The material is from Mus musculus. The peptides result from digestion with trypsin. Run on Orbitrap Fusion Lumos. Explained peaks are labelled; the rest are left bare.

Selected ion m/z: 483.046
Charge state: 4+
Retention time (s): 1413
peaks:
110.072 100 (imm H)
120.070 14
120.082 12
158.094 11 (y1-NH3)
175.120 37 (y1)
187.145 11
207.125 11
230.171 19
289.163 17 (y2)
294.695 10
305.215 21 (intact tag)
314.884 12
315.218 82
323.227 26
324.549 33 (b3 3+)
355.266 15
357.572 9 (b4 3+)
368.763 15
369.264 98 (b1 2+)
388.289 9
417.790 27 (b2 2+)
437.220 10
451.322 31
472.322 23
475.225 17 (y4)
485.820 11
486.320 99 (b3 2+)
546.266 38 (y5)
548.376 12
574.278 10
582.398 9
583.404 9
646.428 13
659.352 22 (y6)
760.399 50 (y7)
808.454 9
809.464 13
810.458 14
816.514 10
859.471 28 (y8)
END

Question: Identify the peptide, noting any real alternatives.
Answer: [TMTpro]-K[TMTpro]PHVVTIAGENR
Conf.: very strong

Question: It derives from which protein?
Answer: Transcription elongation factor SPT6 (Supt6h, Q62383), residues 844 to 855.

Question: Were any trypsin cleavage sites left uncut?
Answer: No.

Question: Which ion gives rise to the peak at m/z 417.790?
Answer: m/z: 417.790 | Ion: b2 2+ | Description: the first 2 residues (KP), charge 2+